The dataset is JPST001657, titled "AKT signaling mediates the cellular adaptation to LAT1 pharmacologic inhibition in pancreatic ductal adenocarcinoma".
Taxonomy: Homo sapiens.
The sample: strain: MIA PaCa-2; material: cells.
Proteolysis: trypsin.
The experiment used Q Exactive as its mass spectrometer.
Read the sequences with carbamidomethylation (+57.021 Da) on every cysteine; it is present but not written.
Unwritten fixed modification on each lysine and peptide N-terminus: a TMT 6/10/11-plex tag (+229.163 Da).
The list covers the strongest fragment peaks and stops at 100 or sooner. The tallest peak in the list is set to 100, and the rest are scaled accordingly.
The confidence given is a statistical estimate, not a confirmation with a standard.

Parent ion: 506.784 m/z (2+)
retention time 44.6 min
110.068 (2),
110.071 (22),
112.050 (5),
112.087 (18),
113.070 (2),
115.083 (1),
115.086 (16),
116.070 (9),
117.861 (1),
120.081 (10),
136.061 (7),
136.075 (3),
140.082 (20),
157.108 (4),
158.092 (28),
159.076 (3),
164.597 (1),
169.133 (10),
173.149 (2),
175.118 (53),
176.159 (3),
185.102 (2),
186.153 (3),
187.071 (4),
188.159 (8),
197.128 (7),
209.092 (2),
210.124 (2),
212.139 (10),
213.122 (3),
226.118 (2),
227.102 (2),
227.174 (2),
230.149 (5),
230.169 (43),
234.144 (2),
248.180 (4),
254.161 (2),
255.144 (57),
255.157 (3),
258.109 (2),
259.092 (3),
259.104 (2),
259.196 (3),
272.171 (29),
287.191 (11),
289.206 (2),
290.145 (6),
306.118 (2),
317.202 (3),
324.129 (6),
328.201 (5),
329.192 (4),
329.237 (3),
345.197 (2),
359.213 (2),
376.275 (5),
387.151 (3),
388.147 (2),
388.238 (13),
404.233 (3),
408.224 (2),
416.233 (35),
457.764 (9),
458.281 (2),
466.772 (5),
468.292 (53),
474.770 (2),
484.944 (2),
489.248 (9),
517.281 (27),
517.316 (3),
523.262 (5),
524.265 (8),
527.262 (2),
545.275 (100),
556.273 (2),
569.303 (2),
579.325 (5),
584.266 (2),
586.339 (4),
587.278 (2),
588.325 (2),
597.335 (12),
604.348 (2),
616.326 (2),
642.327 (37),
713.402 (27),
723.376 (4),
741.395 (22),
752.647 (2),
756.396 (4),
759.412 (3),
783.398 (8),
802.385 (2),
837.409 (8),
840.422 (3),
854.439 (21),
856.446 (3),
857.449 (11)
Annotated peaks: 112.087 [imm R-17], 157.108 [y1-18], 158.092 [y1-17], 169.133 [internal PV-28], 175.118 [y1], 197.128 [internal PV], 209.092 [internal EP-18], 227.102 [internal EP], 230.169 [cleaved tag], 254.161 [y2-18], 255.144 [y2-17], 259.092 [internal EE], 259.196 [a1], 272.171 [y2], 287.191 [b1], 388.238 [a2], 416.233 [b2], 468.292 [y4], 517.281 [a3], 527.262 [b3-18], 545.275 [b3], 579.325 [y5-18], 597.335 [y5], 642.327 [b4], 713.402 [a5], 741.395 [b5]
Potential peptides: {"GEEPVPR": "confident"}
Modifications: only the fixed ones
Formula: C41[13C]4H74N11[15N]O14
Monoisotopic mass: 1011.5552 Da
Share of listed intensity explained: 64%
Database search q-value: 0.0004
Protein match: Leucine rich adaptor protein 1-like (LURAP1L, Q8IV03)
Residues: 30-36
Organism: Homo sapiens
Order not fixed by the main ion series: none